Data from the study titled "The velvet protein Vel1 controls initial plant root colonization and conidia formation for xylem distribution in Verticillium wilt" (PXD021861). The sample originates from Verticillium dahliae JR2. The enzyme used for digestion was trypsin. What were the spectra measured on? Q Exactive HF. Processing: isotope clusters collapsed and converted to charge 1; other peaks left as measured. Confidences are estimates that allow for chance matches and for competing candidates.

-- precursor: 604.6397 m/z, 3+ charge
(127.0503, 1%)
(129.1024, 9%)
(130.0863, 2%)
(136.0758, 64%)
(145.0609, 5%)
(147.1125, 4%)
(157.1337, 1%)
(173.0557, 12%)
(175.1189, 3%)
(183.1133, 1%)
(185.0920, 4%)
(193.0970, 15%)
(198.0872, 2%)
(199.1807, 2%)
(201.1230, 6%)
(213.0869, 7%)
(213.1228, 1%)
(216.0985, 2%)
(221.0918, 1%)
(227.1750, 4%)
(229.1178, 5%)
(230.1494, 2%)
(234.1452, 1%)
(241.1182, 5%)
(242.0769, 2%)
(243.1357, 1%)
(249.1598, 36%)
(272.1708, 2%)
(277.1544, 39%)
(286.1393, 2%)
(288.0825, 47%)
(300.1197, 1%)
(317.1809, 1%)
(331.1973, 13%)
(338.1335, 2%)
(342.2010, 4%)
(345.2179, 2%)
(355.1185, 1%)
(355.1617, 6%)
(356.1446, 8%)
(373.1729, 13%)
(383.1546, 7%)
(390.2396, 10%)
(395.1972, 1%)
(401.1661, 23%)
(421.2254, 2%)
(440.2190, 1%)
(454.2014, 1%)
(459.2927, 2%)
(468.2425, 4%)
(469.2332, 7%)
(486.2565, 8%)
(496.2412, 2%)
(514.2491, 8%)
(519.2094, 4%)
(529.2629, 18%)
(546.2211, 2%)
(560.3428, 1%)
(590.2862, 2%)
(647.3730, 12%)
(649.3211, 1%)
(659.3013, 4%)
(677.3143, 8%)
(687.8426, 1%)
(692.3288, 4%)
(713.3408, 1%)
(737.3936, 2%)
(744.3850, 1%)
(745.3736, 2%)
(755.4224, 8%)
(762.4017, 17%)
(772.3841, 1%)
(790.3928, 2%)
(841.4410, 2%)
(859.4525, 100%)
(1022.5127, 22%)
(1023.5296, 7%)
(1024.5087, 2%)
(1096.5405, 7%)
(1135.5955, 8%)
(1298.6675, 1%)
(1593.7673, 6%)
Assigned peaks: 129.1024 -> y1-H2O, 130.0863 -> y1-NH3, 136.0758 -> immonium Y, 145.0609 -> a2, 147.1125 -> y1, 173.0557 -> b2, 185.0920 -> internal PS, 199.1807 -> internal LL-CO, 201.1230 -> internal DL-CO, 213.0869 -> internal PD, 227.1750 -> internal LL, 229.1178 -> internal DL, 230.1494 -> y4²⁺, 234.1452 -> y2, 249.1598 -> internal LY-CO, 277.1544 -> internal LY, 286.1393 -> internal GDL, 288.0825 -> b3, 300.1197 -> internal PDS, 317.1809 -> internal STK, 331.1973 -> y3, 342.2010 -> internal DLL, 373.1729 -> a4, 383.1546 -> b4-H2O, 390.2396 -> internal LLY, 401.1661 -> b4, 421.2254 -> y8-H2O²⁺, 440.2190 -> internal YLY, 459.2927 -> y4, 486.2565 -> a5, 496.2412 -> b5-H2O, 514.2491 -> b5, 529.2629 -> internal PDSTK, 560.3428 -> y5, 647.3730 -> y6, 649.3211 -> a6, 659.3013 -> b6-H2O, 677.3143 -> b6, 744.3850 -> y7-H2O, 745.3736 -> y7-NH3, 762.4017 -> y7, 772.3841 -> b7-H2O, 790.3928 -> b7, 841.4410 -> y8-H2O, 859.4525 -> y8, 1022.5127 -> y9, 1135.5955 -> y10, 1298.6675 -> y11
Putative IDs: {"N(+0.98)GDLLYLYPDSTKPSK": "99%"}
Modifications: deamidation on N1
Calculated mass: 1810.8989 Da
Precursor error: -0.9 ppm
Share of listed intensity explained: 83%
Bond coverage: 14 of 15
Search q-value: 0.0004
Neutral mass: 1810.897 Da
Stretches of unproven order: N1-G2